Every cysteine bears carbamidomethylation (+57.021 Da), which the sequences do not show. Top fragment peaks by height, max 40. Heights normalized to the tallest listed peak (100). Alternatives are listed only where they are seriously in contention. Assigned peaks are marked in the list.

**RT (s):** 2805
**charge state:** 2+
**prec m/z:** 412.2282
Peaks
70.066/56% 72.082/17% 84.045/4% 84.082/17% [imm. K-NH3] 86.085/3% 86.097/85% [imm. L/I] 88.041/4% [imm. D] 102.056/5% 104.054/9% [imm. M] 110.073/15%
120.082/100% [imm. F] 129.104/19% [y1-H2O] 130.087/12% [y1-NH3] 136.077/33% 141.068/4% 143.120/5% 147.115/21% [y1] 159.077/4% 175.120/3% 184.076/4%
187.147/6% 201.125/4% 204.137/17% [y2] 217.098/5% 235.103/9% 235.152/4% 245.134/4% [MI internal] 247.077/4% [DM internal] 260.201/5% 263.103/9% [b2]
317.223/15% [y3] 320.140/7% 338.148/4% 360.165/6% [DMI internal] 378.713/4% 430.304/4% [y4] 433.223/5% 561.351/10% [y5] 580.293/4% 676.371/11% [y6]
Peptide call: FDMILGK
ID confidence: very strong
Lower-ranked matches: n/a
PTMs: none
Monoisotopic mass: 822.4310 Da
Share of listed intensity explained: 62%
Bonds covered: 6 of 6
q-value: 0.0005
Source protein: Nuclear pore complex protein Nup93 (NUP93, Q8N1F7)
Residues: 580-586
Species: Homo sapiens
Observed mass: 822.442 Da
Specificity: one end was not made by the enzyme
Stretches of unproven order: none

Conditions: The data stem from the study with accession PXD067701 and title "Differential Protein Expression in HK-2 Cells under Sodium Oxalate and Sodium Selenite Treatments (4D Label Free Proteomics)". In terms of species, the sample is from Homo sapiens. Experimental condition: strain: HK-2; material: cells. Peptides were produced with trypsin as the protease. MS/MS on Q Exactive, fragmentation by HCD.